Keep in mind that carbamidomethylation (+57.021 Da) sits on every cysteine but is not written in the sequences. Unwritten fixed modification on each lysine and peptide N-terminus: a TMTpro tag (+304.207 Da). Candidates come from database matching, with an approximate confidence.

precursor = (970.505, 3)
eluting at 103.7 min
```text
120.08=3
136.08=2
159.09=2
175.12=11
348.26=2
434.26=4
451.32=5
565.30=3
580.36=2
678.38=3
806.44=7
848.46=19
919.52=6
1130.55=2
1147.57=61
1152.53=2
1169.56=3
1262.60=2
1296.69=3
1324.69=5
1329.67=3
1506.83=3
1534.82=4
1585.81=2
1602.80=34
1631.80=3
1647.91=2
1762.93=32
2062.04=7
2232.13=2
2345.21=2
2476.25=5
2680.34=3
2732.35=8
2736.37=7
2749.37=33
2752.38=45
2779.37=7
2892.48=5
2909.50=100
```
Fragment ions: none made
Matches: unidentified

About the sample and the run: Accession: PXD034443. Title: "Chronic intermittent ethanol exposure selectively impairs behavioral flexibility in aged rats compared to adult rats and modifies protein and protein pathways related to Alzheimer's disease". The biological material was derived from Rattus norvegicus. The sample: material: hippocampus; time: aged (70 weeks old at start); tmt mix: ethanol gavage and water gavage rats; fraction: 17. Protein digestion was performed with trypsin. The peptides were measured on Q Exactive HF.